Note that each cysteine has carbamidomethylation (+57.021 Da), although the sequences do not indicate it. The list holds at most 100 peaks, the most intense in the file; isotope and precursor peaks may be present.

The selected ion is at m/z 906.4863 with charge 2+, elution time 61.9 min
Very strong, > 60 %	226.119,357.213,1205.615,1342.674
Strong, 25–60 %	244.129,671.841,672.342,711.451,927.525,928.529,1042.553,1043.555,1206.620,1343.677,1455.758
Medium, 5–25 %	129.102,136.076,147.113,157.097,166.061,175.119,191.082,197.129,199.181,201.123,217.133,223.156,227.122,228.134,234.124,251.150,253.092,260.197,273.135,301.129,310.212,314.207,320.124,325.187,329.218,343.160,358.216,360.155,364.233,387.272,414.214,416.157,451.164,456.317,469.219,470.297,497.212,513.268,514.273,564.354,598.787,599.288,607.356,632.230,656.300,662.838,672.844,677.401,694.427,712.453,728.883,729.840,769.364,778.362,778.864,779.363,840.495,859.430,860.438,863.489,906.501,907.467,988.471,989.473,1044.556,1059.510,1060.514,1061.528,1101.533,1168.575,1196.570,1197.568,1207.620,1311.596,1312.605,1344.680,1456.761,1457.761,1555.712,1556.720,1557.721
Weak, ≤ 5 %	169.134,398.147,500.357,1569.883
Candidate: (+43.01)-SLIIHYDSEPNLLVR
Certainty: secure, 99%
Mods: carbamylation on the N-terminus
Intensity explained: 67%
From protein: AP-2 complex subunit alpha-1 (AP2A1, O95782)
Location: 315-329
Species: Homo sapiens
Residues whose order the peaks leave open: S1-L2, P10-N11, L13-V14
Assigned peaks: 1205.615 -> y_10; 357.213 -> b_3; 1342.674 -> y_11; 226.119 -> b_2-H2O; 1042.553 -> y_9; 927.525 -> y_8; 244.129 -> b_2; 1206.620 -> y_10 M+1; 711.451 -> y_6; 1343.677 -> y_11 M+1; 671.841 -> y_11²⁺; 1455.758 -> y_12; 672.342 -> y_11²⁺ M+1; 1043.555 -> y_9 M+1; 928.529 -> y_8 M+1; 175.119 -> y_1; 1456.761 -> y_12 M+1; 329.218 -> a_3; 251.150 -> IH internal; 712.453 -> y_6 M+1; 301.129 -> HY internal; 1344.680 -> y_11 M+2; 273.135 -> HY-CO internal; 1207.620 -> y_10 M+2; 470.297 -> b_4; 607.356 -> b_5; 358.216 -> b_3 M+1; 223.156 -> IH-CO internal; 1457.761 -> y_12 M+2; 672.844 -> y_11²⁺ M+2; 228.134 -> NL internal; 1044.556 -> y_9 M+2; 840.495 -> y_7; 387.272 -> y_3; 325.187 -> PNL internal; 694.427 -> y_6-NH3; 227.122 -> b_2-H2O M+1; 364.233 -> IIH internal; 513.268 -> y_9-NH3²⁺; 414.214 -> IHY internal; 662.838 -> y_11-H2O²⁺; 136.076 -> imm(Y); 416.157 -> HYD internal; 500.357 -> y_4

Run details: Species: Homo sapiens. Experimental condition: clinical group: histologically normal; time: adult; material: monocytes; extract: basic reversed-phase peptide fractionation; method: basic reversed-phase fractionation, LTQ Orbitrap Elite; fraction: 23. Which fragmentation method? HCD.